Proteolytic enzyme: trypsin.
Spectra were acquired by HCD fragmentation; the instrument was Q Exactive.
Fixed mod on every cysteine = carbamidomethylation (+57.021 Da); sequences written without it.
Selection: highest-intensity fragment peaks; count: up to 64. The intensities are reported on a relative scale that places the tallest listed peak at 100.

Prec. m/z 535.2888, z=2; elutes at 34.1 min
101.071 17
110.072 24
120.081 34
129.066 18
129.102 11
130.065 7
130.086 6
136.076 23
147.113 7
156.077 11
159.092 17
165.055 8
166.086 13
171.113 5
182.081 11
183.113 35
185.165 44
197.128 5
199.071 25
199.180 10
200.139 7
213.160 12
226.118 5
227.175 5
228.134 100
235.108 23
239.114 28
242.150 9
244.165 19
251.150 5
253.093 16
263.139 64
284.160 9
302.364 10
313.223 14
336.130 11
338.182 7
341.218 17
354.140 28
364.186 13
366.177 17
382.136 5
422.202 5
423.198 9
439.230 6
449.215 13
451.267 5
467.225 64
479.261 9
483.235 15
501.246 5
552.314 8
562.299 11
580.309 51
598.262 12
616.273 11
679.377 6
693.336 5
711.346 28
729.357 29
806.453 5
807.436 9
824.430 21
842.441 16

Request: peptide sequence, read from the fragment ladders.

Taking the precursor at m/z 535.2888 with its charge of 2+, we get a neutral mass of 1068.563 Da.

Reading from the C-terminal end, the y series starts at water plus a proton (19.018):
y1 166.086: +147.068 = F
y2 263.139: +97.053 = P
y3 364.186: +101.047 = T
y4 501.246: +137.060 = H
y5 616.273: +115.027 = D
y6 729.357: +113.084 = L/I
y7 842.441: +113.084 = L/I
The whole peptide (MH+) lies 227.13 above the last y ion, matching a gap that fits A + R, or L/I + N, or Q + V (order open)

We read the b series from the N-terminus, starting from a proton (1.007):
b ion 129.066: +128.059 = a gap that fits Q, or A + G (order open)
b ion 228.134: +99.068 = V
b ion 341.218: +113.084 = L/I
b ion 807.436: +466.218 = an unread stretch
Going from the last b ion to the whole peptide (MH+ minus water): 244.12 = a gap that fits F + P, or L/I + M (order open)

That gives <gap 128.059>VLLDHTPF; these steps do not settle the rest. Each L may be isoleucine.

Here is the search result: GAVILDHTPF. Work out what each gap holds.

128.059: GA, 128.059 by calculation
The whole peptide comes to 1068.560 Da, against 1068.563 measured.

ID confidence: 99%
Ion assignments:
101.071  a_2
110.072  imm H
120.081  imm F
129.066  b_2
166.086  y_1
171.113  int. AV
185.165  int. VI-CO
199.180  int. IL-CO
200.139  a_3
213.160  int. VI
227.175  int. IL
228.134  b_3
239.114  int. HT
253.093  int. DH
263.139  y_2
313.223  a_4
336.130  int. DHT-H2O
341.218  b_4
354.140  int. DHT
364.186  y_3
366.177  int. LDH
467.225  int. LDHT
479.261  int. ILDH
483.235  y_4-H2O
501.246  y_4
598.262  y_5-H2O
616.273  y_5
711.346  y_6-H2O
729.357  y_6
807.436  b_8
824.430  y_7-H2O
842.441  y_7